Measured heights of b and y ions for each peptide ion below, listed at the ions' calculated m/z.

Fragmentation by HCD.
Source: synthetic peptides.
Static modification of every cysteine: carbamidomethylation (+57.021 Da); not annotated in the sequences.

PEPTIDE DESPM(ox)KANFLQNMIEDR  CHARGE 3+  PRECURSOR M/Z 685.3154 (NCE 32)
1. 175.12 34 = y1
2. 245.08 69 = b2
3. 290.15 26 = y2
4. 332.11 19 = b3
5. 332.16 2 = y5++
6. 419.19 39 = y3
7. 445.19 7 = b8++
8. 518.72 19 = b9++
9. 532.27 67 = y4
10. 663.31 44 = y5
11. 696.32 2 = b12++
12. 739.87 7 = y12++
13. 775.33 10 = b7
14. 777.36 100 = y6
15. 813.39 2 = y13++
16. 861.92 15 = y14++
17. 889.37 45 = b8
18. 905.41 95 = y7
19. 1018.50 19 = y8
20. 1036.44 28 = b9
21. 1149.52 5 = b10
22. 1165.57 5 = y9
23. 1279.61 6 = y10
24. 1350.65 6 = y11

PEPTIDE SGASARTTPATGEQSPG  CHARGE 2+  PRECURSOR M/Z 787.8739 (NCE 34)
1. 145.06 2 = b2
2. 173.09 100 = y2
3. 216.10 8 = b3
4. 260.12 23 = y3
5. 303.13 1 = b4
6. 450.73 1 = b10++
7. 501.25 3 = b11++
8. 529.76 3 = b12++
9. 530.27 4 = b6
10. 594.29 4 = b13++
11. 631.32 2 = b7
12. 675.29 1 = y7
13. 701.83 3 = b15++
14. 732.36 22 = b8
15. 829.42 1 = b9
16. 843.38 3 = y9
17. 900.45 16 = b10
18. 1001.50 13 = b11
19. 1058.52 11 = b12
20. 1187.57 30 = b13
21. 1315.62 14 = b14
22. 1402.66 20 = b15

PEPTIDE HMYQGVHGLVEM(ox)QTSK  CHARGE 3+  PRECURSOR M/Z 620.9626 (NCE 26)
1. 269.11 80 = b2
2. 427.19 60 = b7++
3. 455.70 60 = b8++
4. 512.25 60 = b9++
5. 561.78 20 = b10++
6. 573.28 60 = y10++
7. 716.32 40 = b6
8. 739.33 20 = y6
9. 796.89 100 = y14++
10. 838.40 40 = y7
11. 862.41 80 = y15++
12. 1008.50 60 = y9

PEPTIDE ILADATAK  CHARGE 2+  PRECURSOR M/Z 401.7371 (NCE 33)
1. 147.11 27 = y1
2. 218.15 33 = y2
3. 227.18 16 = b2
4. 319.20 28 = y3
5. 390.23 38 = y4
6. 505.26 21 = y5
7. 576.30 100 = y6
8. 689.38 51 = y7

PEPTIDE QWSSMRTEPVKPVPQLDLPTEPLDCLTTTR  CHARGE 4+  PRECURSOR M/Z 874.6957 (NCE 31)
1. 175.12 16 = y1
2. 276.17 5 = y2
3. 315.15 5 = b2
4. 377.21 8 = y3
5. 478.26 17 = y4
6. 538.77 39 = y9++
7. 591.35 12 = y5
8. 660.67 4 = b17+++
9. 702.35 20 = y12++
10. 714.36 4 = b12++
11. 751.38 28 = y6
12. 763.89 4 = b13++
13. 764.40 4 = b20+++
14. 812.42 4 = b14++
15. 866.40 42 = y7
16. 876.45 5 = b15++
17. 877.40 4 = b7
18. 932.99 4 = b16++
19. 979.49 19 = y8
20. 990.50 37 = b17++
21. 1006.44 16 = b8
22. 1047.05 14 = b18++
23. 1076.54 100 = y9
24. 1202.56 17 = b10
25. 1205.58 13 = y10
26. 1210.62 7 = b21++
27. 1306.63 11 = y11
28. 1330.66 11 = b11
29. 1403.68 24 = y12
30. 1509.76 4 = b26++
31. 1526.78 7 = b13

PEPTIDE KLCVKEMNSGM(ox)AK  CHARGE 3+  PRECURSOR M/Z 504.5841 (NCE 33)
1. 147.11 57 = y1
2. 218.15 46 = y2
3. 242.19 18 = b2
4. 251.15 7 = b4++
5. 365.19 11 = y3
6. 379.72 18 = b6++
7. 402.22 14 = b3
8. 422.21 29 = y4
9. 445.24 54 = b7++
10. 501.29 39 = b4
11. 502.26 11 = b8++
12. 506.23 29 = y9++
13. 509.24 68 = y5
14. 545.77 7 = b9++
15. 555.77 14 = y10++
16. 574.28 7 = b10++
17. 623.28 64 = y6
18. 629.38 18 = b5
19. 635.78 93 = y11++
20. 647.80 7 = b11++
21. 683.32 14 = b12++
22. 692.33 100 = y12++
23. 754.32 36 = y7
24. 758.42 11 = b6
25. 883.36 29 = y8
26. 889.46 7 = b7
27. 1011.46 21 = y9
28. 1110.53 7 = y10

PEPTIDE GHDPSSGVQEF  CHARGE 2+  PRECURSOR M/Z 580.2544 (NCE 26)
1. 166.09 45 = y1
2. 195.09 4 = b2
3. 295.13 21 = y2
4. 310.11 8 = b3
5. 319.63 2 = b7++
6. 369.16 19 = b8++
7. 407.17 1 = b4
8. 423.19 17 = y3
9. 433.19 21 = b9++
10. 494.20 7 = b5
11. 497.71 41 = b10++
12. 579.28 1 = y5
13. 581.23 8 = b6
14. 638.25 28 = b7
15. 666.31 2 = y6
16. 737.32 100 = b8
17. 850.39 3 = y8
18. 865.38 98 = b9
19. 994.42 41 = b10

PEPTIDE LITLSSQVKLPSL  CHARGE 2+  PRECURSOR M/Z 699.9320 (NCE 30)
1. 132.10 9 = y1
2. 219.13 13 = y2
3. 227.18 49 = b2
4. 316.19 100 = y3
5. 328.22 40 = b3
6. 429.27 14 = y4
7. 441.31 4 = b4
8. 528.34 7 = b5
9. 536.32 1 = y10++
10. 557.37 27 = y5
11. 615.37 2 = b6
12. 643.39 43 = y12++
13. 656.43 12 = y6
14. 743.43 5 = b7
15. 784.49 5 = y7
16. 842.50 8 = b8
17. 871.52 11 = y8
18. 958.56 22 = y9
19. 970.59 5 = b9
20. 1071.64 7 = y10
21. 1083.68 26 = b10
22. 1172.69 17 = y11

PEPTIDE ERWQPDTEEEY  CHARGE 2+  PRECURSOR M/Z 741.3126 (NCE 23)
1. 182.08 28 = y1
2. 286.15 9 = b2
3. 311.12 13 = y2
4. 440.17 6 = y3
5. 457.21 2 = b7++
6. 472.23 3 = b3
7. 521.73 7 = b8++
8. 569.21 3 = y4
9. 586.25 22 = b9++
10. 600.29 100 = b4
11. 650.78 42 = b10++
12. 670.26 3 = y5
13. 676.79 2 = y10++
14. 697.34 3 = b5
15. 812.37 13 = b6
16. 882.34 52 = y7
17. 913.42 16 = b7
18. 1010.39 1 = y8
19. 1042.46 34 = b8
20. 1171.50 56 = b9
21. 1196.47 5 = y9
22. 1300.54 29 = b10

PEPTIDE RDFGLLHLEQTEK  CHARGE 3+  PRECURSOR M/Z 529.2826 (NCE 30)
1. 147.11 27 = y1
2. 272.14 4 = b2
3. 276.16 8 = y2
4. 377.20 8 = y3
5. 420.23 58 = b7++
6. 442.73 54 = y7++
7. 476.23 12 = b4
8. 476.77 15 = b8++
9. 499.27 8 = y8++
10. 505.26 8 = y4
11. 541.29 27 = b9++
12. 589.31 46 = b5
13. 605.32 27 = b10++
14. 634.30 35 = y5
15. 655.85 15 = b11++
16. 657.86 4 = y11++
17. 702.39 100 = b6
18. 720.37 19 = b12++
19. 747.39 62 = y6
20. 839.45 12 = b7
21. 884.45 27 = y7
22. 952.54 4 = b8

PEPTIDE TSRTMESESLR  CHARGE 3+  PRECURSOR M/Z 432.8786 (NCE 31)
1. 175.12 54 = y1
2. 188.12 3 = y3++
3. 189.09 16 = b2
4. 288.20 18 = y2
5. 345.19 7 = b3
6. 353.66 8 = b6++
7. 375.24 94 = y3
8. 446.24 39 = b4
9. 504.28 46 = y4
10. 554.77 20 = y9++
11. 577.28 41 = b5
12. 591.31 100 = y5
13. 598.29 72 = y10++
14. 706.32 30 = b6
15. 720.35 27 = y6
16. 793.35 11 = b7